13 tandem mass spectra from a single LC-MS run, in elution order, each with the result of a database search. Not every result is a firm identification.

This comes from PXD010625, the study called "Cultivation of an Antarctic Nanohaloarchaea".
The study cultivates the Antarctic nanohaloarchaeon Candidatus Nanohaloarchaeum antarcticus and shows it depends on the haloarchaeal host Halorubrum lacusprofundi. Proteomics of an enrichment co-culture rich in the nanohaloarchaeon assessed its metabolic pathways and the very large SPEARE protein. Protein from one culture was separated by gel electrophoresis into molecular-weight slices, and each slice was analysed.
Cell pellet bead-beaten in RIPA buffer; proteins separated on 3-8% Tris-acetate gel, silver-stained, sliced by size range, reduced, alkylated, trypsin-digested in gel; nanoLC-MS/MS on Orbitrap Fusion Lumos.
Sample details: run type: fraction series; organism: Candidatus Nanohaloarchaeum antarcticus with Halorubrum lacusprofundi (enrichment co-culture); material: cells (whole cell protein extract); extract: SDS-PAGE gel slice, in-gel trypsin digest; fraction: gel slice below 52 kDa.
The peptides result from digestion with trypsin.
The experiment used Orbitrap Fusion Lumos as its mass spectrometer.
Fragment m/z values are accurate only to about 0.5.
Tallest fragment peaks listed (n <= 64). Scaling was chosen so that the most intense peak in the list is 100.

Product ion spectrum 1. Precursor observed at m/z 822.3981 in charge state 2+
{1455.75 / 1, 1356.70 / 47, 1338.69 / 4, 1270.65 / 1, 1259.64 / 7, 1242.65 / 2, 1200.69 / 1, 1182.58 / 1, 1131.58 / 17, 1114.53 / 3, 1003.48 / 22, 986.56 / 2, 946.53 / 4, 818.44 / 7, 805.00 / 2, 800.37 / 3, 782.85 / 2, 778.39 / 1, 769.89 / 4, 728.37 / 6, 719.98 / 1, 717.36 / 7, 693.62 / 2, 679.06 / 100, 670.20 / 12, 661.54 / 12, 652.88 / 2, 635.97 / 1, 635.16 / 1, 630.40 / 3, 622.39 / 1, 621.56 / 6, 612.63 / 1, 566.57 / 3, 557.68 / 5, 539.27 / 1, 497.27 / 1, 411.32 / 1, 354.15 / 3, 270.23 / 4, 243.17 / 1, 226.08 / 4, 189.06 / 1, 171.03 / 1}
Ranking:
- STVPQQGQTGYH[+57.0215]QR, probability 70%
Annotation: b3-H2O = 270.23, y3 = 497.27, y9++ = 566.57, y10-H2O++ = 621.56, y10++ = 630.40, y11++ = 679.06, y5 = 717.36, y12++ = 728.37, y13-H2O++ = 769.89, y6-H2O = 800.37, y6 = 818.44, y7 = 946.53, y8-NH3 = 986.56, y8 = 1003.48, y9-NH3 = 1114.53, y9 = 1131.58, y10-NH3 = 1242.65, y10 = 1259.64, y11-H2O = 1338.69, y11 = 1356.70

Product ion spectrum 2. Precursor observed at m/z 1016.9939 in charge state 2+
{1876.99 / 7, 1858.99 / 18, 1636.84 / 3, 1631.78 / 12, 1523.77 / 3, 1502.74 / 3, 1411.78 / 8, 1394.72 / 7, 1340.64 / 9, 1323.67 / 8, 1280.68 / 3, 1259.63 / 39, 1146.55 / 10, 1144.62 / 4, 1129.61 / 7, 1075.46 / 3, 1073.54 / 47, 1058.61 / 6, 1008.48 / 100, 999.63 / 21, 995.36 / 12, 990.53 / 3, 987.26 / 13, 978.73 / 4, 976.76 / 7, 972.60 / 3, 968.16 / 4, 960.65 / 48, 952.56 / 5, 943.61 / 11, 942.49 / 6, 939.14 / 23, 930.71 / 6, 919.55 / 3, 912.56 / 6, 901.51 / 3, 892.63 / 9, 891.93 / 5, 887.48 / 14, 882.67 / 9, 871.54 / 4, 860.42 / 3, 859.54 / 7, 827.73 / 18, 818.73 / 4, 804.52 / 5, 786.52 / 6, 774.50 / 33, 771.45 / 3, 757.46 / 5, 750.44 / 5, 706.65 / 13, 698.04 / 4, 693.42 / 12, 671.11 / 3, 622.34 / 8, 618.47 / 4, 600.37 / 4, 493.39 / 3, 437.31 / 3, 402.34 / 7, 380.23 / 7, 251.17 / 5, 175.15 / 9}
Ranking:
- LHELEAH[+57.0215]ADADTAAEARR, probability 75%
Annotation: y1 = 175.15, b2 = 251.17, b3 = 380.23, y3 = 402.34, b4 = 493.39, b5 = 622.34, b6 = 693.42, y13++ = 706.65, y7-NH3 = 757.46, y7 = 774.50, y15++ = 827.73, a7 = 859.54, y8-H2O = 871.54, b7 = 887.48, y16++ = 891.93, y9-H2O = 942.49, y9-NH3 = 943.61, y9 or y17++ = 960.65, parent-H2O++ = 1008.48, y10-NH3 = 1058.61, b9 = 1073.54, y10 = 1075.46, y11-NH3 = 1129.61, b10 = 1144.62, y11 = 1146.55, b11 = 1259.63, y12-NH3 = 1323.67, y12 = 1340.64, y13-NH3 = 1394.72, y13 = 1411.78, b14 = 1502.74, y14-NH3 = 1523.77, b15 = 1631.78, y15-NH3 = 1636.84, b17 = 1858.99

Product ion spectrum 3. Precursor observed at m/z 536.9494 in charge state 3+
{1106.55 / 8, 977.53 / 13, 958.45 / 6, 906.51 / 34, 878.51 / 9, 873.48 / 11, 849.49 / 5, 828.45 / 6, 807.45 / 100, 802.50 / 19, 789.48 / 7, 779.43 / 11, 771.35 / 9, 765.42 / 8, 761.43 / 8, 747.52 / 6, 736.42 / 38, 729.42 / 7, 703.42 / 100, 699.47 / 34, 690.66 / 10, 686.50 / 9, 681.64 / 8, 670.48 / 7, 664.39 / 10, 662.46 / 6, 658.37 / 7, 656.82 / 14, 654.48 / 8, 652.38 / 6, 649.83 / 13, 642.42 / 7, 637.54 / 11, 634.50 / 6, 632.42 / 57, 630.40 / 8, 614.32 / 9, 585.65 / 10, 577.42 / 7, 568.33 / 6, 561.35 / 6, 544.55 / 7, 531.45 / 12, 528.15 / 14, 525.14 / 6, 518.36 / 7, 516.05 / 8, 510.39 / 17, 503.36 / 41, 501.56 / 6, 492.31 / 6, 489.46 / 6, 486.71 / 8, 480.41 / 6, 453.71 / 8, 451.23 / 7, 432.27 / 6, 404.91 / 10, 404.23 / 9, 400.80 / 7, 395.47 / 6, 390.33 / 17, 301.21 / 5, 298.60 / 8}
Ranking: unassigned

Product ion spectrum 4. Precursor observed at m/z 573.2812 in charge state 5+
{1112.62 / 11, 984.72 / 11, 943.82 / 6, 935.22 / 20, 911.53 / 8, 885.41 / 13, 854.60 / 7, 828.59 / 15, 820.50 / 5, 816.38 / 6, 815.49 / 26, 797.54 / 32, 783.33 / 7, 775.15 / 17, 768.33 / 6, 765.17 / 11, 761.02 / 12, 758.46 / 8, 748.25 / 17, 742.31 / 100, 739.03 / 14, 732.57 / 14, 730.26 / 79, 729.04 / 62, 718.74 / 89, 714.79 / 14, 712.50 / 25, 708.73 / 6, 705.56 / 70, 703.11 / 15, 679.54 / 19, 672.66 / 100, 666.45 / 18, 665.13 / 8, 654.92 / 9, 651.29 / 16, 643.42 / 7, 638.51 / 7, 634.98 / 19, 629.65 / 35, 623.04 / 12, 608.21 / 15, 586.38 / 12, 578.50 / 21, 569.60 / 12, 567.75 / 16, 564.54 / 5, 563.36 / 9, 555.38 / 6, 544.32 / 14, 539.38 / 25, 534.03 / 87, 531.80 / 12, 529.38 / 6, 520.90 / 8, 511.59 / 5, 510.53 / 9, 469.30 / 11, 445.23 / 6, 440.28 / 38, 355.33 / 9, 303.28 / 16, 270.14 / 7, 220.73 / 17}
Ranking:
- TDRLEDARDDGLVHLDESDAVVHGAR selected as M+1, probability 99%
Annotation: y4++ = 220.73, y5++ = 270.14, y3 = 303.28, y7++ or b3-H2O = 355.33, y4 = 440.28, b4-NH3 or y13+++ = 469.30, y10++ = 520.90, y5 = 539.38, y11++ = 578.50, b16+++ = 608.21, b11++ = 623.04, y12++ = 634.98, y6 = 638.51, b17+++ = 651.29, b12++ = 679.54, b19+++ = 718.74, b13++ = 729.04, b6 = 730.26, b20+++ = 742.31, b7-H2O = 783.33, b14++ = 797.54, y9 = 911.53, b20++ = 1112.62

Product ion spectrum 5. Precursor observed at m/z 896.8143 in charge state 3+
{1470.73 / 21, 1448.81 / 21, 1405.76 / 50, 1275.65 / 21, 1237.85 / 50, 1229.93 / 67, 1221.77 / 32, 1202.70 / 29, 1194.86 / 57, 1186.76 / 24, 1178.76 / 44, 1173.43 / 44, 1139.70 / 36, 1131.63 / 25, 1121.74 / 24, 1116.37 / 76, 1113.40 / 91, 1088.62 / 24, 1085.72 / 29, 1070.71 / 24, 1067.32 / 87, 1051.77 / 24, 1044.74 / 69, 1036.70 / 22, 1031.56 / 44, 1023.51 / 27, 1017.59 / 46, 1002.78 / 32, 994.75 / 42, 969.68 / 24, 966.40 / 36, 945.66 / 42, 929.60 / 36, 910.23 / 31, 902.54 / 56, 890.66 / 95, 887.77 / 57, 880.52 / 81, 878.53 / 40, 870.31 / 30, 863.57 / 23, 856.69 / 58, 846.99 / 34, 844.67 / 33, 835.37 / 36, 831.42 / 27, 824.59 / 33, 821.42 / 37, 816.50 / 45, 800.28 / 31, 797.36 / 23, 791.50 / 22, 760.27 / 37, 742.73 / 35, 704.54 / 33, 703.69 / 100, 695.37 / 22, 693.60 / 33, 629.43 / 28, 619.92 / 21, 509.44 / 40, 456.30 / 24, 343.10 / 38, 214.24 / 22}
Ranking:
- NLAYHGIDRVVFVNAHGGNVQHLR selected as M+2, probability 90%
Annotation: y9++ = 509.44, b11++ = 619.92, b12++ = 693.60, y20+++ or b13++ = 742.73, b14++ = 800.28, b15++ = 835.37, y8-NH3 = 863.57, y8 = 880.52, y9 = 1017.59, b9-NH3 = 1023.51, y19++ = 1044.74, y10-H2O = 1070.71, y10 = 1088.62, y20++ = 1113.40, b21++ = 1131.63, b10 = 1139.70, y21++ = 1194.86, y11 = 1202.70, y22++ = 1229.93, y13 = 1448.81

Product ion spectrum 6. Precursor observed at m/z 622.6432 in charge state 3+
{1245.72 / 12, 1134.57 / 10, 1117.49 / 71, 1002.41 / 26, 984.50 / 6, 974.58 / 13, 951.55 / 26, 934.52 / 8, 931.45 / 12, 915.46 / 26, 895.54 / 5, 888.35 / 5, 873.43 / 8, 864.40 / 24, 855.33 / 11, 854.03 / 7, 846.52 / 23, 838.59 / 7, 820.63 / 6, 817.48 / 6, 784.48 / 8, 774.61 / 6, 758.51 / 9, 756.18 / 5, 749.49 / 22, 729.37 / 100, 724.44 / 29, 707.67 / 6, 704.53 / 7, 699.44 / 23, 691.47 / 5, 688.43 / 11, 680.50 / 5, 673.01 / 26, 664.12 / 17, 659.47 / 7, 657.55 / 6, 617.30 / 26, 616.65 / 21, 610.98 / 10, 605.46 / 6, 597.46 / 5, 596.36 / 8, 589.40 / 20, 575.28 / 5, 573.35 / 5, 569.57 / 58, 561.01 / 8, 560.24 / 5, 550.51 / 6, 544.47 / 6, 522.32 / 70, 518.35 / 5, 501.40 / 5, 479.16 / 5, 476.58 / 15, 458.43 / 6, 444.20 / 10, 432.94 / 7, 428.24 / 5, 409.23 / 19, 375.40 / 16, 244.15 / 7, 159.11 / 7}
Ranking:
- AAREE[+57.0215]DWSDKVLSFR, probability 35%
- AAREED[+57.0215]WSDKVLSFR, probability 25%
- AARE[+57.0215]EDWSDKVLSFR, probability 15%
Positional isomers that this scan does not fully resolve.
Annotation for the first candidate: imm W = 159.11, y6++ = 375.40, y3 = 409.23, b4 = 428.24, y7++ = 432.94, b7++ = 458.43, y8++ = 476.58, y4 = 522.32, y9++ = 569.57, b5-H2O = 596.36, parent-H2O+++ = 616.65, b11++ = 673.01, b6 or b12++ = 729.37, y6 = 749.49, y12++ = 784.48, b14++ or y7-H2O = 846.52, y7 = 864.40, b7 = 915.46, y8-NH3 = 934.52, y8 = 951.55, b8-H2O = 984.50, b8 = 1002.41, b9 = 1117.49, b10 = 1245.72

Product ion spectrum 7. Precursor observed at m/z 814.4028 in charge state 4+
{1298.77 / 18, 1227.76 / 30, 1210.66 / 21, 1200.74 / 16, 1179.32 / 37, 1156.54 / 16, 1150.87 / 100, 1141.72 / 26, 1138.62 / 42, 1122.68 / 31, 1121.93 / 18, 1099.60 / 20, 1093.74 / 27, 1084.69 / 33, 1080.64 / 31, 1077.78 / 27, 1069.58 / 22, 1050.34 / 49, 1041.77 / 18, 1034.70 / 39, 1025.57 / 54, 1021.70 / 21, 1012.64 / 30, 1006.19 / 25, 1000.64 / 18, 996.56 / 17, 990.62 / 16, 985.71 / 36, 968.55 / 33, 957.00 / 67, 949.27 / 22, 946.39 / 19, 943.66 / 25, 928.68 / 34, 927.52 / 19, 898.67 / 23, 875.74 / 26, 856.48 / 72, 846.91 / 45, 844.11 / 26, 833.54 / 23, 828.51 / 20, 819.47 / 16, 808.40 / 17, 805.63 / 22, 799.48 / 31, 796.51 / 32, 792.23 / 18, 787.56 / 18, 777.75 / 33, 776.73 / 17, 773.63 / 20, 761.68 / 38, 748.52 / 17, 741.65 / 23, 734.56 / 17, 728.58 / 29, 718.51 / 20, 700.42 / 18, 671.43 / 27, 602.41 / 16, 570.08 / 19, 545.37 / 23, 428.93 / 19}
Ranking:
- [+57.0215]-LRTNEGQVGGSGEGYGAEHAFHVALDKLER, probability 40%
- LRTNE[+57.0215]GQVGGSGEGYGAEHAFHVALDKLER, probability 20%
Positional isomers that this scan does not fully resolve.
Annotation for the first candidate: b7++ = 428.93, y4 = 545.37, b5 = 671.43, y12++ = 718.51, b6 = 728.58, y6 or b15-NH3++ = 773.63, a7 or b24+++ = 828.51, y15++ = 846.91, b7 = 856.48, y16++ = 928.68, y8 = 943.66, y17++ = 957.00, b9 = 1012.64, y18++ = 1021.70, y19++ = 1050.34, b10 = 1069.58, y9 = 1080.64, y20++ = 1093.74, b11-H2O = 1138.62, y22++ = 1150.87, b22++ or b11 = 1156.54, y10 = 1227.76, y11 = 1298.77

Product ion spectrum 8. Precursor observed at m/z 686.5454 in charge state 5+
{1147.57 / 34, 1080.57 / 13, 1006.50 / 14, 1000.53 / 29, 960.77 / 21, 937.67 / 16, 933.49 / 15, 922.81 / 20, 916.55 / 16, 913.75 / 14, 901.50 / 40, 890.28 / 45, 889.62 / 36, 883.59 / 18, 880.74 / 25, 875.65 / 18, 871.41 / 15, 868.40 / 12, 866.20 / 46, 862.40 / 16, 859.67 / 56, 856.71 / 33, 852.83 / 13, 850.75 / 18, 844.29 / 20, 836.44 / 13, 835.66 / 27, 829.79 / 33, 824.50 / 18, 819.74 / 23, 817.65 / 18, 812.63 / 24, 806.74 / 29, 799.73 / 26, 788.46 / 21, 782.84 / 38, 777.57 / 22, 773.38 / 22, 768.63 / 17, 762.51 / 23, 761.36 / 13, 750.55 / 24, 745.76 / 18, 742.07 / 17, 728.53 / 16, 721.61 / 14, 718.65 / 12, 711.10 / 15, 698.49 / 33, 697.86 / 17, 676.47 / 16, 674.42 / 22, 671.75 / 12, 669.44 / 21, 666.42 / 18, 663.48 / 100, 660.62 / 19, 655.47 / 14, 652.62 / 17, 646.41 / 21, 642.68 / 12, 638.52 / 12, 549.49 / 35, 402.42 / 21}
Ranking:
- LGYLHATDEFVGQAGKLHSHSVSC[+57.0215]AVNFVQR selected as M+1, probability 99%
Annotation: y3 = 402.42, y4 = 549.49, y5-NH3 = 646.41, b12++ = 652.62, b6 = 655.47, y5 = 663.48, a7 or y20+++ = 728.53, y6 = 762.51, b16-H2O++ = 835.66, b24+++ = 866.20, b25+++ = 889.62, b18-H2O++ or b27+++ = 960.77, b9 = 1000.53, y9 = 1080.57, b10 = 1147.57

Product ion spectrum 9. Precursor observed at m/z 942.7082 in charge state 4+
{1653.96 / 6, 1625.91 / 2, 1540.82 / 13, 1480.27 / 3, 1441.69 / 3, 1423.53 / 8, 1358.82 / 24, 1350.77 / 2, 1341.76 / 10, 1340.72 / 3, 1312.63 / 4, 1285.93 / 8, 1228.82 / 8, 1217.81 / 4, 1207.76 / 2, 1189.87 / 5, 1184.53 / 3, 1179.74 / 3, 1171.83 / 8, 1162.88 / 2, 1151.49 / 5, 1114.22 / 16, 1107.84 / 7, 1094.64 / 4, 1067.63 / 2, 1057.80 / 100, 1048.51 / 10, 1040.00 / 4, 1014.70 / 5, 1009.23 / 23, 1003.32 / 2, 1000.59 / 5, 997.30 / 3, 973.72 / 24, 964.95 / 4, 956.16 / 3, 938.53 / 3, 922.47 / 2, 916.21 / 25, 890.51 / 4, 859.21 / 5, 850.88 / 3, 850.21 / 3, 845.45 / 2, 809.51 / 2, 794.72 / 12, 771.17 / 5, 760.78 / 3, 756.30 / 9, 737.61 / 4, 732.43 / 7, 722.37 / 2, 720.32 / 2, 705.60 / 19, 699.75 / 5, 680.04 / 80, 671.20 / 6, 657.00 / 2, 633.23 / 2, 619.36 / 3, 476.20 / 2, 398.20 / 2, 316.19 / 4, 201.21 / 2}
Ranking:
- VTDMGFSALKFDLDLPADNENDPYNGRLNNAAIR selected as M+1, probability 50%
- VTDMGFSALKFDLDLPADNEN[+0.9840]DPYNGRLNNAAIR, probability 25%
- VTDMGFSALKFDLDLPADN[+0.9840]ENDPYNGRLNNAAIR, probability 20%
The 1 Da shift has two readings: isotope or deamidation.
Annotation for the first candidate: b2 = 201.21, b3 = 316.19, b12++ = 657.00, y12++ = 680.04, y19+++ = 705.60, b7-H2O = 720.32, y14++ = 794.72, b8 = 809.51, y15++ = 859.21, y16++ = 916.21, b9 = 922.47, y17++ = 973.72, y18++ = 1009.23, y19-H2O++ = 1048.51, y19++ = 1057.80, y20++ = 1114.22, y31+++ = 1151.49, y21++ = 1171.83, b11-H2O = 1179.74, y23++ = 1285.93, b12 = 1312.63, y12-H2O = 1340.72, y12-NH3 = 1341.76, y12 = 1358.82, y25++ = 1423.53, b14 = 1540.82, a15 = 1625.91, b15 = 1653.96

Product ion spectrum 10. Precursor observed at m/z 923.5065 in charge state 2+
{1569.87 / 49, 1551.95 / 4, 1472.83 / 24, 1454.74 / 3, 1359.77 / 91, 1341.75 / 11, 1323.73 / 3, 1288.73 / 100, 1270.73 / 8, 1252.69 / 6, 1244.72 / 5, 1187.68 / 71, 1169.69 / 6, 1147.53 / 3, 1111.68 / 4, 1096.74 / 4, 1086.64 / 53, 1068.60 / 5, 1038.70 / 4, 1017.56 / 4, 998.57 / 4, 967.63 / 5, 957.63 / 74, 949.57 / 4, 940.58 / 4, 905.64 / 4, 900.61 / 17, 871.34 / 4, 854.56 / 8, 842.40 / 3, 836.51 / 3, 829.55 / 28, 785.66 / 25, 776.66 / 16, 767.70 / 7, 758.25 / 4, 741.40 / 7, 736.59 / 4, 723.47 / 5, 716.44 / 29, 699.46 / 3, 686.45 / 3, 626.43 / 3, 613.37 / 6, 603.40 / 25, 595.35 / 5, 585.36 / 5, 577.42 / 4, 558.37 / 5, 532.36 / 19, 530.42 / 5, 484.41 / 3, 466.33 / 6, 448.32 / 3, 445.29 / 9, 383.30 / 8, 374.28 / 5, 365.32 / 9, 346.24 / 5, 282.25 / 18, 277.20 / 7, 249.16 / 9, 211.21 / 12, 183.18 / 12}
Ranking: no reliable match

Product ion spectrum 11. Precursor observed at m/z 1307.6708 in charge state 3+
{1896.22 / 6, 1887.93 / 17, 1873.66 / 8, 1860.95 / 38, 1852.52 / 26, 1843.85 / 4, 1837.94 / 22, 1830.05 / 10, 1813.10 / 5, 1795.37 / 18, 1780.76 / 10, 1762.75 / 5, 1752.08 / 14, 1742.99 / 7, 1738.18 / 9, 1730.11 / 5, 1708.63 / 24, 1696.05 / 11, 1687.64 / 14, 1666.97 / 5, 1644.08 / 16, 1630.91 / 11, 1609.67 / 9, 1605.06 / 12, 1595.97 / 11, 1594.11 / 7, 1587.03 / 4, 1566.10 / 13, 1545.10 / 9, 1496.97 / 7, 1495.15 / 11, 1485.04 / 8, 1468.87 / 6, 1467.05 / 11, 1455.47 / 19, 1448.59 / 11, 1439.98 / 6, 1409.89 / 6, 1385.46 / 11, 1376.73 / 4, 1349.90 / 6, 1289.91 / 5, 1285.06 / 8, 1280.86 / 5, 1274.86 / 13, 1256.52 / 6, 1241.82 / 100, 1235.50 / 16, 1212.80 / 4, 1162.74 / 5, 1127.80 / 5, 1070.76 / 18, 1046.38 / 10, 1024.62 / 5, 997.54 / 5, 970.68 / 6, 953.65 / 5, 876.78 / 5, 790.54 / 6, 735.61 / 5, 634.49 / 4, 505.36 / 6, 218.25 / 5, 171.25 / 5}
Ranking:
- VVPTLSDALDRLESVAYPLENERAQEAYGVESSIAK selected as M+1, probability 98%
Annotation: a2 = 171.25, y2 = 218.25, y5 = 505.36, y6 = 634.49, y8 = 790.54, y16++ = 876.78, y9 = 953.65, y26+++ = 970.68, y18++ = 997.54, y10 = 1024.62, y19++ = 1046.38, y20++ = 1127.80, y22++ = 1212.80, y23++ = 1256.52, b12 = 1280.86, b23++ = 1285.06, b13 = 1409.89, b26-H2O++ = 1439.98, b26++ = 1448.59, y26++ = 1455.47, a14 = 1468.87, b14 = 1496.97, b28++ = 1566.10, b15 = 1595.97, y29++ = 1605.06, b30++ = 1644.08, b16 = 1666.97, b31++ = 1708.63, b32-H2O++ = 1742.99, y16 or b32++ = 1752.08, y32++ = 1762.75, b33++ = 1795.37, b17 = 1830.05, y34++ = 1860.95, b35++ = 1887.93

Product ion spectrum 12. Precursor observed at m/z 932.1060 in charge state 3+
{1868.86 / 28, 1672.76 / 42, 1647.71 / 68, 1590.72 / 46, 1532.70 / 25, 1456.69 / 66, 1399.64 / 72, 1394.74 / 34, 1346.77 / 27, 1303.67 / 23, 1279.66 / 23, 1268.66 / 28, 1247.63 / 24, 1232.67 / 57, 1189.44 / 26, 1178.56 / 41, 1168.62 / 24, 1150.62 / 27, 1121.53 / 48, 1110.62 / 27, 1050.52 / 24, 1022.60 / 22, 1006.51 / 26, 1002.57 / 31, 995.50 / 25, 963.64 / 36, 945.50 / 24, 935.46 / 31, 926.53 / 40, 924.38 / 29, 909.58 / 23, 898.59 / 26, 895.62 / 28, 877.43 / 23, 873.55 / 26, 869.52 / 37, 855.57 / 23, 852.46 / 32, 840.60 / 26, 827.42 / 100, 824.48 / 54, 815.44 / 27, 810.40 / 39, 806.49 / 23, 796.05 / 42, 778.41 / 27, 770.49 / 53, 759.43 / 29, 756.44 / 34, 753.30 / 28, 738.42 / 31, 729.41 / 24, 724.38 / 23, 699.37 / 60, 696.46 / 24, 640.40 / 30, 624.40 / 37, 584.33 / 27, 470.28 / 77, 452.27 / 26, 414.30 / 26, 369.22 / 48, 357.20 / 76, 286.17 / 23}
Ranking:
- [+57.0215]-IDALNDAGVPVGDTPEEVADHVEDFL, probability 40%
Annotation: b2 = 286.17, b3 = 357.20, b8++ = 414.30, b4-H2O = 452.27, b4 = 470.28, b5 = 584.33, b6 = 699.37, b7-NH3 = 753.30, y6 = 759.43, b7 = 770.49, b8-NH3 = 810.40, b8 = 827.42, y16-H2O++ = 877.43, a9 = 898.59, b9 = 926.53, y8 = 945.50, a10 = 995.50, b10-NH3 = 1006.51, y25-H2O++ = 1303.67, y12 = 1399.64, y15 = 1672.76, y17 = 1868.86

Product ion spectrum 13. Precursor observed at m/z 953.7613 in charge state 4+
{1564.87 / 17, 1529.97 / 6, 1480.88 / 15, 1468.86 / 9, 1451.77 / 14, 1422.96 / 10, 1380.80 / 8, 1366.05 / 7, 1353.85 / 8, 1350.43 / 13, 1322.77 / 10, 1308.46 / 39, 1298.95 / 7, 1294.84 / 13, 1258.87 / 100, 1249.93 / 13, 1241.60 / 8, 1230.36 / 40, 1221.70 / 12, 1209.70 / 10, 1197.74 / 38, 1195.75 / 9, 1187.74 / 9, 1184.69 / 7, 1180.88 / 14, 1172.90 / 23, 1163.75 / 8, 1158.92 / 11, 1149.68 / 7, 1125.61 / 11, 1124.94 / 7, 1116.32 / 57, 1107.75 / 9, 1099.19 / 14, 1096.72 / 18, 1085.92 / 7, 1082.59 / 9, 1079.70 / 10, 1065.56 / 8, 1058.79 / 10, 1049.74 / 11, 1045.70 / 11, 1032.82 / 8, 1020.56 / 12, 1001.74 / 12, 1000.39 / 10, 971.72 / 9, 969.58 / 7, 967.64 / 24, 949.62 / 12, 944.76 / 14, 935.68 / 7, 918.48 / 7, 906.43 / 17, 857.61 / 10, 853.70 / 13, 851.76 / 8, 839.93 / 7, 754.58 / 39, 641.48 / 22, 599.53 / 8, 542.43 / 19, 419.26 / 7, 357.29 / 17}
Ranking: unassigned